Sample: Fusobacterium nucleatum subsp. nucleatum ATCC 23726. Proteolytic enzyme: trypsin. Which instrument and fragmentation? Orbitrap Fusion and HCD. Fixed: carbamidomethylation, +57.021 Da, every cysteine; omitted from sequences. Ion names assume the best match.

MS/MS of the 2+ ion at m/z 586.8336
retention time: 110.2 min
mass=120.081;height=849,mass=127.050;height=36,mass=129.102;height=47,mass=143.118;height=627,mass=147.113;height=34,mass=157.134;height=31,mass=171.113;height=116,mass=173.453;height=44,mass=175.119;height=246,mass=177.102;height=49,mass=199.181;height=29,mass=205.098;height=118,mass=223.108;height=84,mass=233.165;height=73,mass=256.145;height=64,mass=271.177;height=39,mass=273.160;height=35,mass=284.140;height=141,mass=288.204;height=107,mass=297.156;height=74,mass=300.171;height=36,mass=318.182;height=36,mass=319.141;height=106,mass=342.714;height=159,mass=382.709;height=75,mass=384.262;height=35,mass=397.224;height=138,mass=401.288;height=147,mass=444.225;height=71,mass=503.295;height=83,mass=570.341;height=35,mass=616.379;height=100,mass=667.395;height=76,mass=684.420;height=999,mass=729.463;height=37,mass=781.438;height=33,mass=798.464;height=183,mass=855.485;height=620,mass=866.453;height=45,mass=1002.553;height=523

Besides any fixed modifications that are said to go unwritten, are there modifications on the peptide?
The answer is no.

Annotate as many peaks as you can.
[(175.119, "y1 +R"), (288.204, "y2 +I"), (401.288, "y3 +L"), (684.420, "y5 +PW"), (342.714, "y5++"), (798.464, "y6 +N"), (855.485, "y7 +G"), (1002.553, "y8 +F"), (171.113, "b2 +GI"), (318.182, "b3 +F"), (271.177, "y2-NH3"), (384.262, "y3-NH3"), (570.341, "y4-NH3"), (667.395, "y5-NH3"), (781.438, "y6-NH3"), (300.171, "b3-H2O"), (143.118, "a2"), (177.102, "int FG-CO"), (205.098, "int FG"), (256.145, "int PW-CO"), (284.140, "int PW"), (319.141, "int FGN"), (397.224, "int PWL"), (120.081, "immonium F")]

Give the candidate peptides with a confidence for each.
  GIFGNPWLIR | 99%

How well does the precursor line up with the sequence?
The theoretical value, m/z 586.8324, yields a relative error of +2.1 ppm.

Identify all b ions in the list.
b2 and b3.